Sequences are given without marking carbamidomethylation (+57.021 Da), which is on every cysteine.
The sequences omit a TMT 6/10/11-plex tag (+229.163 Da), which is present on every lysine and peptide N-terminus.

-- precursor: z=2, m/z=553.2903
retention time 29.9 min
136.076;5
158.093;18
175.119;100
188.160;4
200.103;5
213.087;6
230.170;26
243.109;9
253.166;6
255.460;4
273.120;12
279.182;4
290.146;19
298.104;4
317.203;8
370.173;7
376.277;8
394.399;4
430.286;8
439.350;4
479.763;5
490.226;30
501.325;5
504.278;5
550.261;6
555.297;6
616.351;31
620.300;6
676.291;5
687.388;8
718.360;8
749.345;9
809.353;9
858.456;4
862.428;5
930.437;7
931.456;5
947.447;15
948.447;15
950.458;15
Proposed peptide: SIADAEDR
ID confidence: near certain
Modifications: only the fixed ones
Molecular formula: C42[13C]4H77N12[15N]O18
Precursor error: +4.2 ppm
Intensity explained: 60%
Cleavages seen: 7 of 7
Protein match: Poly(A) RNA polymerase, mitochondrial (Mtpap, Q9D0D3)
Residues the ladder does not order: none
Marked peaks:
136.076;5 [n/a]
158.093;18 [y1-NH3]
175.119;100 [y1]
188.160;4 [n/a]
200.103;5 [n/a]
213.087;6 [n/a]
230.170;26 [whole tag]
243.109;9 [n/a]
253.166;6 [n/a]
255.460;4 [n/a]
273.120;12 [y2-NH3]
279.182;4 [n/a]
290.146;19 [y2]
298.104;4 [n/a]
317.203;8 [b1]
370.173;7 [n/a]
376.277;8 [n/a]
394.399;4 [n/a]
430.286;8 [b2]
439.350;4 [n/a]
479.763;5 [n/a]
490.226;30 [y4]
501.325;5 [b3]
504.278;5 [n/a]
550.261;6 [n/a]
555.297;6 [n/a]
616.351;31 [b4]
620.300;6 [n/a]
676.291;5 [y6]
687.388;8 [b5]
718.360;8 [n/a]
749.345;9 [n/a]
809.353;9 [n/a]
858.456;4 [n/a]
862.428;5 [n/a]
930.437;7 [n/a]
931.456;5 [b7]
947.447;15 [n/a]
948.447;15 [n/a]
950.458;15 [n/a]

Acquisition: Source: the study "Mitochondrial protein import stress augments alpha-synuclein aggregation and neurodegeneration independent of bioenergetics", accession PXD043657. Taxon: Mus musculus. Conditions of this sample: material: spinal cord, Triton X-100 insoluble fraction; extract: 0.5% Triton X-100 insoluble fraction. Digestion: trypsin. The instrument used was Orbitrap Fusion Lumos.